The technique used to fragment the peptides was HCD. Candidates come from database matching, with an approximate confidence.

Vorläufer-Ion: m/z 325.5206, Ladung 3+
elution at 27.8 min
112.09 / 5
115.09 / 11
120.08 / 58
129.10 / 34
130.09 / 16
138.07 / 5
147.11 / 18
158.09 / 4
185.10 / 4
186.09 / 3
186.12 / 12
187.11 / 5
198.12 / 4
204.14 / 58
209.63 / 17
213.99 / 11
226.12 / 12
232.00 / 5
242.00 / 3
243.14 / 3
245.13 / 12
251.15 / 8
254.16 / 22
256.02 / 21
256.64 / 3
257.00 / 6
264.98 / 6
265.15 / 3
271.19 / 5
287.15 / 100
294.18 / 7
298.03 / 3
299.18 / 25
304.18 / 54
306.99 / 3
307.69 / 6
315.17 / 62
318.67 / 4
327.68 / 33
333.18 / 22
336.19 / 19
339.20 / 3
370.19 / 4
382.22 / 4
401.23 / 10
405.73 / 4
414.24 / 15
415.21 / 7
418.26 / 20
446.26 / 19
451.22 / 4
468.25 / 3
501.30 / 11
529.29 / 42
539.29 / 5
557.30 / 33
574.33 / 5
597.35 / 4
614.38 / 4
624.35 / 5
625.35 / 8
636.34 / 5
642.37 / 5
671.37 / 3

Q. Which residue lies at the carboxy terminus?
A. K, that is, lysine.

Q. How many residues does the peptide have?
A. Number of residues: 8.

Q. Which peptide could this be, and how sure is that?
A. FRPQLEGK
Estimated probability: 99%

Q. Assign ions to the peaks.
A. 287.15 b2-NH3, 315.17 y3-H2O, 204.14 y2, 120.08 Imm-F, 304.18 b2, 529.29 b4, 129.10 y1-H2O, 557.30 y5-NH3, 327.68 y6-NH3++, 333.18 y3, 254.16 internal RP, 336.19 y6++, 446.26 y4, 147.11 y1, 130.09 y1-NH3, 414.24 y7++, 186.12 y2-H2O, 226.12 internal PQ, 501.30 a4, 401.23 b3, 625.35 b5-NH3, 112.09 Imm-R-NH3, 574.33 y5, 187.11 y2-NH3, 642.37 b5, 382.22 internal RPQ, 614.38 a5, 198.12 internal PQ-CO, 158.09 y3-H2O++, 405.73 y7-NH3++, 243.14 internal LE, 256.64 b4-NH3++, 468.25 internal PQLE, 339.20 internal PQL, 671.37 y6, 265.15 b4++